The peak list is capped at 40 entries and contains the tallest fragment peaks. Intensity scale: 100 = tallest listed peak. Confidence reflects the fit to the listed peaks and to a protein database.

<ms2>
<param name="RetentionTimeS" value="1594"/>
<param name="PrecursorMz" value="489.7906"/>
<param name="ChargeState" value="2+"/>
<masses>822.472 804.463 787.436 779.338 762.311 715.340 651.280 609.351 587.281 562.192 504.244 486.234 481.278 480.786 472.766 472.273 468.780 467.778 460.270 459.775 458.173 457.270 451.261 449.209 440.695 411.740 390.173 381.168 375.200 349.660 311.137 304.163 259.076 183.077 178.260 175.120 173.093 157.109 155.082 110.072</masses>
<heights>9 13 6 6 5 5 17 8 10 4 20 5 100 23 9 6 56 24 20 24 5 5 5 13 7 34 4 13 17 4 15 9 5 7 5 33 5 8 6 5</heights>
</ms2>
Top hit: RGRPTVHR - 90%
Modifications: none
Chemical formula: C40H71N19O10
Mass error: +3.6 ppm
Matched intensity: 42%
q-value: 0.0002
Species: Rhizobium etli
Peak labels:
- 110.072: imm(H)
- 157.109: y1-H2O
- 175.120: y1
- 411.740: y7(2+)
- 480.786: p-H2O(2+)
- 481.278: p-NH3(2+)
- 609.351: y5
- 787.436: b7-NH3
- 804.463: b7
- 822.472: y7

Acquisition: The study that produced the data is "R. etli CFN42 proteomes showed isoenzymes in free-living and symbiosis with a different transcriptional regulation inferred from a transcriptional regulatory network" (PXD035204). Sampled organism(s): Rhizobium etli CFN 42. The sample: strain: CFN42; material: bacteroids from root nodules; setting: symbiosis with Phaseolus vulgaris; time: 18 days post-inoculation. Peptides were produced with trypsin as the protease. Data were collected with HCD fragmentation on LTQ.